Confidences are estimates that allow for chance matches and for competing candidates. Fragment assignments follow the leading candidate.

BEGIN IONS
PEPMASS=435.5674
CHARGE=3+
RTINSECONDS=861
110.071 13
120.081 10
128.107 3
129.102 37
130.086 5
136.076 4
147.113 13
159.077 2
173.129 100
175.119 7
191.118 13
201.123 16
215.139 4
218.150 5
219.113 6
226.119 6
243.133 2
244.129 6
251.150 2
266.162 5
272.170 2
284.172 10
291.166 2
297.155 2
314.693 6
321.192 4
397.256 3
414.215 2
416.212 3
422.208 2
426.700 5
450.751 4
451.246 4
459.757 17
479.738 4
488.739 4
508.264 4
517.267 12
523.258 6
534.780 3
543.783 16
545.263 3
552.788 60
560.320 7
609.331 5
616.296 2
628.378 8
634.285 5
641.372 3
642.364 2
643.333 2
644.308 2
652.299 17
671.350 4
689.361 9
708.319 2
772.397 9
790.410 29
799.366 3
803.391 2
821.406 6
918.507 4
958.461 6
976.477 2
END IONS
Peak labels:
110.071,imm(H)
129.102,y1-H2O
130.086,y1-NH3
136.076,imm(Y)
147.113,y1
173.129,a2
201.123,b2
244.129,DK internal
251.150,LH internal
266.162,y2-H2O
284.172,y2
397.256,y3
414.215,YLH internal
416.212,ADKT internal
450.751,y7-H2O++
451.246,y7-NH3++
459.757,y7++
508.264,y8-H2O++
517.267,y8++
543.783,y9-H2O++
552.788,y9++
560.320,y4
609.331,y10++
671.350,y5-H2O
689.361,y5
772.397,y6-H2O
790.410,y6
918.507,y7
Rank 1: SLADKTEYLHK
Assignment confidence: near certain, 99%
Elemental formula: C58H93N15O19 | Calculated monoisotopic mass: 1303.6772 Da | Mass error: +2.4 ppm | Share of listed intensity explained: 71% | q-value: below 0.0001 | Neutral mass: 1303.680 Da | Order not fixed by the main ion series: none
Likely also present: AFETMGSK (2+, m/z 435.71): b2 219.113, y3 291.166, y4 422.208, y5 523.258, y6 652.299, y7 799.366

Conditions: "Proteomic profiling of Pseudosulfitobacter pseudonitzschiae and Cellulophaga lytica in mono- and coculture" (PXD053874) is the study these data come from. Organisms in this study: Cellulophaga lytica and Pseudosulfitobacter pseudonitzschiae. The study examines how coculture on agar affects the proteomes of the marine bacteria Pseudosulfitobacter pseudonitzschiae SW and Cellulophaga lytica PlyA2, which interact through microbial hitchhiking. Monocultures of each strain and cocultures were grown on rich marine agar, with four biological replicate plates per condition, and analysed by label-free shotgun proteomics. The sample: material: cells from agar colonies; medium: RMAR agar (1.2% agar). Proteins were digested with trypsin. Precursors were fragmented using HCD; instrument: Orbitrap Exploris 480.